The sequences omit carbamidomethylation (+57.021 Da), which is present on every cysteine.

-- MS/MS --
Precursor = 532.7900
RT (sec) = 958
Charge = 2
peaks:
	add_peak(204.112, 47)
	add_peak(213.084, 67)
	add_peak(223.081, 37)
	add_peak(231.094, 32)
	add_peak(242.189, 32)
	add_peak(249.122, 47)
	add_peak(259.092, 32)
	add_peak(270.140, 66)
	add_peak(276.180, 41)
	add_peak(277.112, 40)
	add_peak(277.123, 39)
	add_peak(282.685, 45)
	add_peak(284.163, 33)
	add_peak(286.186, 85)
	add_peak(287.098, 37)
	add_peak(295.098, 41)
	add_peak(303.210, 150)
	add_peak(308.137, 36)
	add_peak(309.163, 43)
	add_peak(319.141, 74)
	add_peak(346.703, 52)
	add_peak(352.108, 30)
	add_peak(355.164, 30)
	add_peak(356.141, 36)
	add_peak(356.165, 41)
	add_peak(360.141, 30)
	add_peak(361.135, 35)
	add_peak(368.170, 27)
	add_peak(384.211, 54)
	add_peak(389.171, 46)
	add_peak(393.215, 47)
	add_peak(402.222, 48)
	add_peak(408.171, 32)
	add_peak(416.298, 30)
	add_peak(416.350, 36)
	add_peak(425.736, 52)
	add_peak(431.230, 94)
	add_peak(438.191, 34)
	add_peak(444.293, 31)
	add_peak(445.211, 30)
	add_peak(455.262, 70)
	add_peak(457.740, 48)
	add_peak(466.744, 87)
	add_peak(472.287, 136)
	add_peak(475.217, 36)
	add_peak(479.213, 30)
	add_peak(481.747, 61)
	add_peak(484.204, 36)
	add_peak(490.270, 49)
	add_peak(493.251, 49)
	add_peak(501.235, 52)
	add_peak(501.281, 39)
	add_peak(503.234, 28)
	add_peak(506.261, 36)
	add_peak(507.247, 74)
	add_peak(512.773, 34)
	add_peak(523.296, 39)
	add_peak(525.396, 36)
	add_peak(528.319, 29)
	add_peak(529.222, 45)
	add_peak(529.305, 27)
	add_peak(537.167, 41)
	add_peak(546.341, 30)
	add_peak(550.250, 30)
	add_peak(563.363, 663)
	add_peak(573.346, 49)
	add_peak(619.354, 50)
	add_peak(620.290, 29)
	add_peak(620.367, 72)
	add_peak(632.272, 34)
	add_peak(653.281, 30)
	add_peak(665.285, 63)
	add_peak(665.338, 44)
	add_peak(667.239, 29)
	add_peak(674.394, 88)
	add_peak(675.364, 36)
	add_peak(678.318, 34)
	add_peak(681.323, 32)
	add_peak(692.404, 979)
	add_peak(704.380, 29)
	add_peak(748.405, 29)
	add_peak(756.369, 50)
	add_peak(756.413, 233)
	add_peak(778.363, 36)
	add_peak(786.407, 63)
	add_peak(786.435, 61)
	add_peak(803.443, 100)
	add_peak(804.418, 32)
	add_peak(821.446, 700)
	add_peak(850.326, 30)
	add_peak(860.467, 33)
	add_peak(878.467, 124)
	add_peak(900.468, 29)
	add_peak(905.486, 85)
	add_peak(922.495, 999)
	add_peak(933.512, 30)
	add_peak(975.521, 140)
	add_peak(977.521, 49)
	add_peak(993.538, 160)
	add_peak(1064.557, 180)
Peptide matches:
* AATEEFLKR, probability 50%
* AATEEFIKR, probability 50%
Leucine and isoleucine cannot be told apart here.
Neutral mass: 1063.565 Da
Peaks accounted for (best match): y7 922.495, y5 692.404, y6 821.446, y4 563.363, y8 993.538, y2 303.210, y8-H2O 975.521, y6-H2O 803.443, y5-H2O 674.394, y2-NH3 286.186, y7-NH3 905.486, y5^2 346.703, y6-H2O^2 402.222, b5-H2O 484.204, y6-NH3 804.418, internal-EE 259.092, b4-H2O 355.164, y3 416.298, y4-NH3 546.341

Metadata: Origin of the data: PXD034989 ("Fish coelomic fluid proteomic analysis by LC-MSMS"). The digestion used trypsin. Acquisition instrument: timsTOF Pro.